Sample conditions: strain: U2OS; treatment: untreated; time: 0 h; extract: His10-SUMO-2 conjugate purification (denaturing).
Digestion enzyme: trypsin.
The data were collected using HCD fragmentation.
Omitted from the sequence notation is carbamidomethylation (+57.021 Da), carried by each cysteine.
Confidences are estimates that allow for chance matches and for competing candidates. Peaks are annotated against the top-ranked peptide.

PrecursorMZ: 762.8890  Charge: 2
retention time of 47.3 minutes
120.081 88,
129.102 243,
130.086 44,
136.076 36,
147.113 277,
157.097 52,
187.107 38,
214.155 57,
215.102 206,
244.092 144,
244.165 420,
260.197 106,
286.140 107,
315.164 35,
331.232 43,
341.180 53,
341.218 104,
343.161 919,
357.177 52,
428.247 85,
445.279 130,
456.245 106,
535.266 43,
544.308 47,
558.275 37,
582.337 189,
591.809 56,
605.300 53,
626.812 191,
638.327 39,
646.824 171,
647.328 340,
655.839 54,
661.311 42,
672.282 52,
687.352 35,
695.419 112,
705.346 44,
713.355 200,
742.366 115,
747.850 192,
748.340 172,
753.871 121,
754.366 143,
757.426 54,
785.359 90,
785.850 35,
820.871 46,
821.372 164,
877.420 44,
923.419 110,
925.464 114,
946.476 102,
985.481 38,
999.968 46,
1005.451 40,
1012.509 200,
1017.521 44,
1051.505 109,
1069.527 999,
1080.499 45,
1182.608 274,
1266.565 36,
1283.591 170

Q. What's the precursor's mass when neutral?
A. The calculation (m/z − 1.00728) × 2 returns 1523.763 Da.

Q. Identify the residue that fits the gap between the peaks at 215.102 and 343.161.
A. The gap is 128.059, which matches glutamine (Q), residue mass 128.059.

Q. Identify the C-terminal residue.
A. Residue: lysine (K).

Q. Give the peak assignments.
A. 147.113 -> y1 | 260.197 -> y2 | 331.232 -> y3 | 445.279 -> y4 | 582.337 -> y5 | 695.419 -> y6 | 925.464 -> y8 | 1012.509 -> y9 | 1069.527 -> y10 | 535.266 -> y10^2 | 1182.608 -> y11 | 591.809 -> y11^2 | 655.839 -> y12^2 | 713.355 -> y13^2 | 215.102 -> b2 | 343.161 -> b3 | 456.245 -> b4 | 1080.499 -> b10 | 129.102 -> y1-H2O | 130.086 -> y1-NH3 | 428.247 -> y4-NH3 | 1051.505 -> y10-H2O | 647.328 -> y12-NH3^2 | 187.107 -> a2 | 315.164 -> a3 | 753.871 -> precursor-H2O^2 | 754.366 -> precursor-NH3^2 | 244.092 -> int DQ | 357.177 -> int DQL

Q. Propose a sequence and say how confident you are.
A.
  VDQLGSDDIHNALK, firm